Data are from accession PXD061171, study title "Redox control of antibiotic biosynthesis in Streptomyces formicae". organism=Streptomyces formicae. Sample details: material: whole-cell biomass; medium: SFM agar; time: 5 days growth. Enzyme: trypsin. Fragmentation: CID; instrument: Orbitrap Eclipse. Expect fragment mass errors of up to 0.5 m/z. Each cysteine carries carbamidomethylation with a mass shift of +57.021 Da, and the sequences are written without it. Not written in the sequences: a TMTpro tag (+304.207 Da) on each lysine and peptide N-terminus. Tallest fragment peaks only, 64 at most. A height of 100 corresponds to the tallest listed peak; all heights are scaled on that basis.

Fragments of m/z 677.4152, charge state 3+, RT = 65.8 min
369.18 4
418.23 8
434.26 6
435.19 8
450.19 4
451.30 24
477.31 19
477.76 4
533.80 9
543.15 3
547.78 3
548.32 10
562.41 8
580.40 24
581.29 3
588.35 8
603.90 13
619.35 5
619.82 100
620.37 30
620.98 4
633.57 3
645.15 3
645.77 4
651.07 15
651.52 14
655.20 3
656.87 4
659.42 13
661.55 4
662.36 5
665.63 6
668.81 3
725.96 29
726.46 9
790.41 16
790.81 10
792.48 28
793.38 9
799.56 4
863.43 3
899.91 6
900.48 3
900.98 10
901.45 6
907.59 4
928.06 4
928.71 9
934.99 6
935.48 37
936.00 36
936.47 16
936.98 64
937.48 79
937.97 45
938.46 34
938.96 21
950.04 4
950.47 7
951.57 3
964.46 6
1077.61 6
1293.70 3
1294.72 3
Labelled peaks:
- y1, 451.30
- y2, 580.40
- y4, 792.48
- y5, 907.59
- y6, 964.46
- y7, 1077.61
- y8²⁺, 603.90
- y9, 1293.70
- b3²⁺, 477.31
- b4²⁺, 533.80
- b6²⁺, 619.82
- b8²⁺, 725.96
- b9²⁺, 790.41
- y1-NH3, 434.26
- y3-NH3, 662.36
- b3-H2O, 935.48
- y2 M+1, 581.29
- y4 M+1, 793.38
- y9 M+1, 1294.72
ID: KSELGDIVEK [99%]
Modified residues: only the fixed ones | Error: -0.2 ppm | Cleavages seen: 8 of 9 | Protein match: Phosphate transport ATP-binding protein PstB (KY5_3812, A0A291QAK4) | Position in protein: 118-127 | Neutral mass: 2029.224 Da | Residues whose order the peaks leave open: I7-V8